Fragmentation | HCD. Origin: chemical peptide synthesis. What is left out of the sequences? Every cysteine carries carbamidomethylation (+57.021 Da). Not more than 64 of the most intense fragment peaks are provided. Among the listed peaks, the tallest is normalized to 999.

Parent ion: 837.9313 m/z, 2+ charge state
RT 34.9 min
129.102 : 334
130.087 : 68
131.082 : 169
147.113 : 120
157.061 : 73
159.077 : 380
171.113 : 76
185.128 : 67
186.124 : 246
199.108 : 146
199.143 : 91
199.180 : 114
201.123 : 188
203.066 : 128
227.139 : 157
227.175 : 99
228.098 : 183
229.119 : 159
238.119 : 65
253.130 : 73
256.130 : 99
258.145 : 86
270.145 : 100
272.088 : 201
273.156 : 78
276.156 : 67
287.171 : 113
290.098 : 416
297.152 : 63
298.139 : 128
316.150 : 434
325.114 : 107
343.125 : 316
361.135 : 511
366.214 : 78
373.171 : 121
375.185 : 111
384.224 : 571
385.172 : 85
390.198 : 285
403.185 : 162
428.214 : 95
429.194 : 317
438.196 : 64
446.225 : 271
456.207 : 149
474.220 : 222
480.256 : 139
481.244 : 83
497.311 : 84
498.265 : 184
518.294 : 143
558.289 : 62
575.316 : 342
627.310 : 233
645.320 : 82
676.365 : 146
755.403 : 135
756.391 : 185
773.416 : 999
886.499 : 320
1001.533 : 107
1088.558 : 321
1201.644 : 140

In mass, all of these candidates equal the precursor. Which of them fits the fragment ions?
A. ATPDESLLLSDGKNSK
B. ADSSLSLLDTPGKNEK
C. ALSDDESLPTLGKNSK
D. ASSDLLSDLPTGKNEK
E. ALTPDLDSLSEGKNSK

Option D.

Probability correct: 0.99
Fragment annotation: 129.102 -> y1-18 | 130.087 -> y1-17 | 131.082 -> a2 | 147.113 -> y1 | 159.077 -> b2 | 171.113 -> internal-PT-28 | 186.124 -> internal-GK | 199.108 -> internal-PT | 199.180 -> internal-LL-28 | 201.123 -> internal-LS | 203.066 -> internal-SD | 227.175 -> internal-LL | 228.098 -> b3-18 | 229.119 -> internal-DL | 238.119 -> internal-PTG-18 | 256.130 -> internal-PTG | 258.145 -> y2-18 | 272.088 -> internal-SSD-18 | 276.156 -> y2 | 287.171 -> internal-TGK | 290.098 -> internal-SSD | 298.139 -> internal-SDL-18 | 316.150 -> internal-SDL | 343.125 -> b4-18 | 361.135 -> b4 | 373.171 -> y3-17 | 384.224 -> internal-PTGK | 390.198 -> y3 | 403.185 -> internal-SSDL | 446.225 -> a5 | 456.207 -> b5-18 | 474.220 -> b5 | 498.265 -> internal-PTGKN | 518.294 -> y4 | 558.289 -> y5-17 | 575.316 -> y5 | 627.310 -> internal-PTGKNE | 676.365 -> y6 | 755.403 -> y7-18 | 756.391 -> y7-17 | 773.416 -> y7 | 886.499 -> y8 | 1001.533 -> y9 | 1088.558 -> y10 | 1201.644 -> y11